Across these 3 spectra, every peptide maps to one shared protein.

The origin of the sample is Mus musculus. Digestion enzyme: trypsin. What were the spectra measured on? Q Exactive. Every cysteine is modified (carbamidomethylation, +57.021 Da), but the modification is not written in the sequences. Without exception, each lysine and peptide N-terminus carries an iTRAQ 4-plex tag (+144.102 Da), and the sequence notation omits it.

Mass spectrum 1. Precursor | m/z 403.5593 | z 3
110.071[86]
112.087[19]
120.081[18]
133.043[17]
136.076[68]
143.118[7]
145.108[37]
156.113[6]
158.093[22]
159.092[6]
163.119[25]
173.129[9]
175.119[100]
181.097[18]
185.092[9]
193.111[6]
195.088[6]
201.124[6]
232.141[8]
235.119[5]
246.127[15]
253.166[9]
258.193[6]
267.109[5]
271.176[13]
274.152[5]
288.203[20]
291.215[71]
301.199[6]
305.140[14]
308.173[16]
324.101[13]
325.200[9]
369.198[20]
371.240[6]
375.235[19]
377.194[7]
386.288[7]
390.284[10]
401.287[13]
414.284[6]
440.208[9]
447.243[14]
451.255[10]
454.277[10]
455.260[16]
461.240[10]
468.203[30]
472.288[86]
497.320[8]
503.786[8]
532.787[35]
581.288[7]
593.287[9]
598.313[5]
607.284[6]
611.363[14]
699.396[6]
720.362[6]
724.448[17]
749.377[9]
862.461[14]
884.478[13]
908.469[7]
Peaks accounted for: 175.12 [y1] | 288.20 [y2] | 375.24 [y3] | 472.29 [y4] | 371.24 [y6^2+] | 451.26 [y7^2+] | 308.17 [b1] | 468.20 [b2] | 581.29 [b3] | 369.20 [b4^2+] | 461.24 [b6^2+] | 158.09 [y1-NH3] | 271.18 [y2-NH3] | 454.28 [y4-H2O] | 455.26 [y4-NH3] | 611.36 [y5-NH3] | 724.45 [y6-NH3] | 884.48 [y7-NH3] | 720.36 [b4-NH3] | 440.21 [a2] | 173.13 [int SL-CO] | 185.09 [int PS] | 201.12 [int SL] | 112.09 [immonium R-NH3] | 133.04 [immonium C(cam)] | 136.08 [immonium Y] | 145.11 [whole tag]
Interpretation: YCLRPSLR
Match probability: 0.99

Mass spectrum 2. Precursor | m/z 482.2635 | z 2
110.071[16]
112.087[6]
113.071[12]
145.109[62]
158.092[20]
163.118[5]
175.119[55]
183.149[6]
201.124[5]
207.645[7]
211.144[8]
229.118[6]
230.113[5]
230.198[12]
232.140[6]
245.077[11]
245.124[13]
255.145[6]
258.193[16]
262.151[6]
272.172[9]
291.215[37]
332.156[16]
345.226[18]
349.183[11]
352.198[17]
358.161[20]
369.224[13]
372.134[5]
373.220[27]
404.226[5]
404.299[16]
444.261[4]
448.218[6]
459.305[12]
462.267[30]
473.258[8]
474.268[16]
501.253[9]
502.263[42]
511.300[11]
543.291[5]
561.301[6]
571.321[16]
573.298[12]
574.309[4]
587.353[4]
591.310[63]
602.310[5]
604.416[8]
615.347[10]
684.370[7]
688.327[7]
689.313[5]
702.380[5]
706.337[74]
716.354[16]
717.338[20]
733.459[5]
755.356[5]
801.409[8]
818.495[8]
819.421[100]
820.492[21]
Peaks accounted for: 175.12 [y1] | 262.15 [y2] | 349.18 [y3] | 462.27 [y4] | 591.31 [y5] | 706.34 [y6] | 258.19 [b1] | 373.22 [b2] | 502.26 [b3] | 615.35 [b4] | 702.38 [b5] | 158.09 [y1-NH3] | 245.12 [y2-NH3] | 332.16 [y3-NH3] | 444.26 [y4-H2O] | 573.30 [y5-H2O] | 688.33 [y6-H2O] | 689.31 [y6-NH3] | 684.37 [b5-H2O] | 230.20 [a1] | 345.23 [a2] | 474.27 [a3] | 587.35 [a4] | 473.26 [prec-H2O^2+] | 201.12 [int IS] | 245.08 [int DE] | 358.16 [int DEI] | 112.09 [immonium R-NH3] | 145.11 [whole tag]
Interpretation: IDEISSR
Match probability: 0.99

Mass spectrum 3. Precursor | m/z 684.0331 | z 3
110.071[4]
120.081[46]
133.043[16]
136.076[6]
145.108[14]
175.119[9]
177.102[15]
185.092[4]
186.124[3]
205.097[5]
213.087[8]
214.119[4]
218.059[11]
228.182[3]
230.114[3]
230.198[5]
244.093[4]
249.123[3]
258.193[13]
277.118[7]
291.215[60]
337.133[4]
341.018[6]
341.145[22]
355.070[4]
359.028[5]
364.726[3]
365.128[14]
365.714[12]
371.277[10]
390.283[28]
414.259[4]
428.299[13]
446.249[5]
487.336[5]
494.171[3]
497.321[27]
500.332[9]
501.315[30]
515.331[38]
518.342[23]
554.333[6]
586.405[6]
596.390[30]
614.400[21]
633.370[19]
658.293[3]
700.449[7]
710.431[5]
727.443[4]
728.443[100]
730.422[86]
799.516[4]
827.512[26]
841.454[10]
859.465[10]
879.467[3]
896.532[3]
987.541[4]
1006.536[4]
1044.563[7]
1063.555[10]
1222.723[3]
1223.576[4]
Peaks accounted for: 291.22 [y1] | 390.28 [y2] | 518.34 [y3] | 633.37 [y4] | 730.42 [y5] | 365.71 [y5^2+] | 859.47 [y6] | 1006.54 [y7] | 1063.56 [y8] | 1223.58 [y9] | 258.19 [b1] | 371.28 [b2] | 428.30 [b3] | 515.33 [b4] | 614.40 [b5] | 728.44 [b6] | 827.51 [b7] | 987.54 [b8] | 1044.56 [b9] | 500.33 [y3-H2O] | 501.32 [y3-NH3] | 841.45 [y6-H2O] | 497.32 [b4-H2O] | 596.39 [b5-H2O] | 710.43 [b6-H2O] | 230.20 [a1] | 487.34 [a4] | 586.41 [a5] | 700.45 [a6] | 799.52 [a7] | 177.10 [int GF-CO] | 185.09 [int PD-CO] | 186.12 [int VN-CO] | 205.10 [int GF] | 213.09 [int PD] | 214.12 [int VN] | 218.06 [int CG] | 244.09 [int DQ] | 249.12 [int FE-CO] | 277.12 [int FE] | 341.15 [int PDQ] | 365.13 [int CGF] | 494.17 [int CGFE] | 120.08 [immonium F] | 133.04 [immonium C(cam)] | 145.11 [whole tag]
Interpretation: ILGSVNVCGFEPDQVK
Match probability: 0.99

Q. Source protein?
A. Outer dense fiber protein 1 (Odf1, Q61999).

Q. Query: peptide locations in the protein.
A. IDEISSR (28-34), YCLRPSLR (82-89), ILGSVNVCGFEPDQVK (111-126).

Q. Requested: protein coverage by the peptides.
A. Coverage: 31 of 247 residues, 13%.